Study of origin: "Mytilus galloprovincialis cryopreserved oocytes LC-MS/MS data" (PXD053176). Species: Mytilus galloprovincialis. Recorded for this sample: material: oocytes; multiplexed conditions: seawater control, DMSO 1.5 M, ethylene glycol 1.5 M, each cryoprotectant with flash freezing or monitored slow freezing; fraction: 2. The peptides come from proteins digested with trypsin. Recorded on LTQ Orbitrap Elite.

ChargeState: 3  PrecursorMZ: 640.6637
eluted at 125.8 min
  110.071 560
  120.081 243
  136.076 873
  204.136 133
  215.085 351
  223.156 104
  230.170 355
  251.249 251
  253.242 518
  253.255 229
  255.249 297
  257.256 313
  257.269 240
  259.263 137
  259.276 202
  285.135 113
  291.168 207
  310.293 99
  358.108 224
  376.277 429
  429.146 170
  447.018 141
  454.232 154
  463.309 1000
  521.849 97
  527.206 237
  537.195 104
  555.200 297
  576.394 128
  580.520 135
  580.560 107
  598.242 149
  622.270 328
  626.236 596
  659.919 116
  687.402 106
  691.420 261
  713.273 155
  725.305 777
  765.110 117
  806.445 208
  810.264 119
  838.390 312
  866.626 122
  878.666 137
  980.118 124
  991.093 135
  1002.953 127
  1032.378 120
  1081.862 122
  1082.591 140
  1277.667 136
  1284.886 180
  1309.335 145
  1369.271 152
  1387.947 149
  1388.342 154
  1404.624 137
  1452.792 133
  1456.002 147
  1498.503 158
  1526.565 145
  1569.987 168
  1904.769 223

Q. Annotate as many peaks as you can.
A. imm H (110.071) | imm Y (136.076) | tag ion (230.170) | y1 (376.277) | y2 (463.309) | a5 (527.206) | b5 (555.200) | y3 (576.394) | a6 (598.242) | b6 (626.236) | y4 (691.420) | b7 (725.305) | y5 (806.445) | b8 (838.390) | y7 (1082.591)

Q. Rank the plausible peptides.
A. DNGMHAVIIYDDLSK(tmt) (0.99)

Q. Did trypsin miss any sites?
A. None.

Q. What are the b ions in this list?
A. b5, b6, b7 and b8.

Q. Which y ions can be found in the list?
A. y1, y2, y3, y4, y5 and y7.

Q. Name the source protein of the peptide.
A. ATP synthase subunit alpha (MGAL_10B056553, A0A8B6CRC1), residues 300 to 314.